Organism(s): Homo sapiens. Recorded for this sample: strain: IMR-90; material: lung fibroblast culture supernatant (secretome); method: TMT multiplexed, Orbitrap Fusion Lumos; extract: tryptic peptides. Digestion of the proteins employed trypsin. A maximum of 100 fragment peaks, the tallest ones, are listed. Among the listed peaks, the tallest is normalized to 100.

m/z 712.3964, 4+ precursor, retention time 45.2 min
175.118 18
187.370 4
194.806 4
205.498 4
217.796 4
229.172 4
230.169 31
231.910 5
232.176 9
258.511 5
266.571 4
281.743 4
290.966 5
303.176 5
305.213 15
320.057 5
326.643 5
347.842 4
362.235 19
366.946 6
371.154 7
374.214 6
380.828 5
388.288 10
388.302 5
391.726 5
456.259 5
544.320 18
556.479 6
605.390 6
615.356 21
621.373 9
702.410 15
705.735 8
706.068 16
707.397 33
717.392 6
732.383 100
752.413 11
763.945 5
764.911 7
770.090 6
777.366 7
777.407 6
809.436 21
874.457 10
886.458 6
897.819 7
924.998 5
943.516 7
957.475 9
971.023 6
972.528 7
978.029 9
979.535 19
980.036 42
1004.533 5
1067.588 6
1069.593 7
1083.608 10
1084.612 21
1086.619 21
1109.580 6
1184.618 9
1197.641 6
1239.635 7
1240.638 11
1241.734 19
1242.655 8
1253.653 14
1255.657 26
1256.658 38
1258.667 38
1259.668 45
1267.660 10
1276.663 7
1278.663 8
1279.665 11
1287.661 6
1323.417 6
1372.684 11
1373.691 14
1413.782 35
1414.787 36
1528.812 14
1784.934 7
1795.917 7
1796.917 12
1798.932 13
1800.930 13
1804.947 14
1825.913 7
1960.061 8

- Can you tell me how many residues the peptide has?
  It contains 21 residues.

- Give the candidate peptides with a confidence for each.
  {"(+304.21)-GPTGDPGK(+304.21)N(+0.98)GDK(+304.21)GHAGLAGAR": "very strong, 99%"}

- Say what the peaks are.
  y1+ (175.118), y3+ (303.176), y4+ (374.214), y6+ (544.320), y7+ (615.356), y8+ (752.413), y9+ (809.436), y10+ (1241.734), y10++ (621.373), y12+ (1413.782), y12++ (707.397), y13+ (1528.812), y13++ (764.911), y16+++ (705.735), b1+ (362.235), b5+ (732.383), b7+ (886.458), b9++ (717.392), PTGD internal (371.154), DPGK(+304.21) internal (702.410), PGK(+304.21)N(+0.98)GD internal (874.457), cleaved tag (305.213), y16+++ M+1 (706.068), y12+ M+1 (1414.787)

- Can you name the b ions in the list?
  b1, b5, b7 and b9.